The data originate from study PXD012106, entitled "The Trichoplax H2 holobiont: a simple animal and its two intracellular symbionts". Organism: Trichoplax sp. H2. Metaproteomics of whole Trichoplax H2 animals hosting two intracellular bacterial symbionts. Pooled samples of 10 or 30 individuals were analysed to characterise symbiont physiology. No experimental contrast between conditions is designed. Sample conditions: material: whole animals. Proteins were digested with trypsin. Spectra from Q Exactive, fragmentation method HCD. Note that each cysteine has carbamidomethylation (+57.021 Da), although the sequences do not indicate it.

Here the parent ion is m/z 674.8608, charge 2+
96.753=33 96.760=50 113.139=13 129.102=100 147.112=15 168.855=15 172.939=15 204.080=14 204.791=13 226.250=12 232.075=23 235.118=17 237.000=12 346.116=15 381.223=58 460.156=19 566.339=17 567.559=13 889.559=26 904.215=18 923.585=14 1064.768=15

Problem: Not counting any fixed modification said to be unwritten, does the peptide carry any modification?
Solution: No reportable modification.

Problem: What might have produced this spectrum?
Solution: CANNPLIGKPHK - confident

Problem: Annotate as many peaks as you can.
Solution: {"129.102": "y1-H2O", "147.112": "y1", "204.080": "a2", "232.075": "b2", "346.116": "b3", "381.223": "y3", "460.156": "b4", "566.339": "y5", "889.559": "y8"}

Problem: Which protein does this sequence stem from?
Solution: RNA helicase aquarius (TRIADDRAFT_30088, B3S6F3, Trichoplax adhaerens), residues 1221 to 1232.

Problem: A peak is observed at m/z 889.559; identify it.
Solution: m/z 889.559, ion y8, the last 8 residues (PLIGKPHK), charge 1+.

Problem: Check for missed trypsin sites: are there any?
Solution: Zero.

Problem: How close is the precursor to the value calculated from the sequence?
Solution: Error -0.8 ppm vs. calculated m/z 674.8613.